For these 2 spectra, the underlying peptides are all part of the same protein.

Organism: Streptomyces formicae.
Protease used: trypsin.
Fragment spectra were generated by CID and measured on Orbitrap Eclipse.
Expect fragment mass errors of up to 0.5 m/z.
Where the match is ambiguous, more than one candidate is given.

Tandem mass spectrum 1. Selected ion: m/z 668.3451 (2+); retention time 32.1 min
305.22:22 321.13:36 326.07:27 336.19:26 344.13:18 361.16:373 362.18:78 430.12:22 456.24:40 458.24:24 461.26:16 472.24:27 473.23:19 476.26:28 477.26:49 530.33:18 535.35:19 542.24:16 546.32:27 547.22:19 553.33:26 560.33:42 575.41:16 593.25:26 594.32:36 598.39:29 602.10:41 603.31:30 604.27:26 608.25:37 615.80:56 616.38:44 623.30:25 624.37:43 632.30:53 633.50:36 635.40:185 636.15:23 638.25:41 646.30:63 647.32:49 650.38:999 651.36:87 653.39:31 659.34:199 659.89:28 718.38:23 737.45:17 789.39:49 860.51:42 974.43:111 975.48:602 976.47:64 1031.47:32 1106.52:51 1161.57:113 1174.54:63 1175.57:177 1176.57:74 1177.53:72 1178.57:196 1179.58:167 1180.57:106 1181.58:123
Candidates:
1. [TMTpro]-GPSTAAADGER | very high
Ion assignments:
| m/z | ion |
|---|---|
| 344.13 | y3-17 |
| 361.16 | y3 |
| 362.18 | b1 |
| 458.24 | y4-18 |
| 476.26 | y4 |
| 546.32 | b3 |
| 647.32 | b4 |
| 659.34 | prec-18^2 |
| 718.38 | b5 |
| 789.39 | b6 |
| 860.51 | b7 |
| 974.43 | y10 |
| 975.48 | b8 |
| 976.47 | b8 13C |
| 1161.57 | b10 |

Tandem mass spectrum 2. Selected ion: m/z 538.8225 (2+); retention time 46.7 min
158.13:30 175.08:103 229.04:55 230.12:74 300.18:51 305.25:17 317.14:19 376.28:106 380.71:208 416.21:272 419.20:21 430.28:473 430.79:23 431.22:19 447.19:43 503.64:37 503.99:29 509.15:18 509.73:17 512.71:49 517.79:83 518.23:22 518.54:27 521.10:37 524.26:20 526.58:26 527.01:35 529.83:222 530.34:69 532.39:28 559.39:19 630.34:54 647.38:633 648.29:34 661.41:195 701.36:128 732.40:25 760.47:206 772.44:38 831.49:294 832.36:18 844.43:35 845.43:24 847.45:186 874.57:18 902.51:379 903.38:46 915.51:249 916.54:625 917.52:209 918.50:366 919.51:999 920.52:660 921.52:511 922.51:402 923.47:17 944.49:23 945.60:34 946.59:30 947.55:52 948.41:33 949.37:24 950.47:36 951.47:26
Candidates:
1. [TMTpro]-AAAELAAR | very high
Ion assignments:
| m/z | ion |
|---|---|
| 158.13 | y1-17 |
| 175.08 | y1 |
| 229.04 | y2-17 |
| 300.18 | y3-17 |
| 317.14 | y3 |
| 376.28 | b1 |
| 419.20 | a2 |
| 430.28 | y4 |
| 447.19 | b2 |
| 518.23 | b3 |
| 529.83 | prec-18^2 |
| 630.34 | y6 |
| 647.38 | b4 |
| 648.29 | b4 13C |
| 701.36 | y7 |
| 760.47 | b5 |
| 831.49 | b6 |
| 832.36 | b6 13C |
| 902.51 | b7 |
| 903.38 | b7 13C |

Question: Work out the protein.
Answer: Hydrolases or acyltransferases (Alpha/beta hydrolase superfamily) (KY5_0734c, A0A291Q2C2).

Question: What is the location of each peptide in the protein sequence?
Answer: GPSTAAADGER (22-32), AAAELAAR (245-252).

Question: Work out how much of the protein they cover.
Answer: Residue count: 19 covered of 293 total (6%).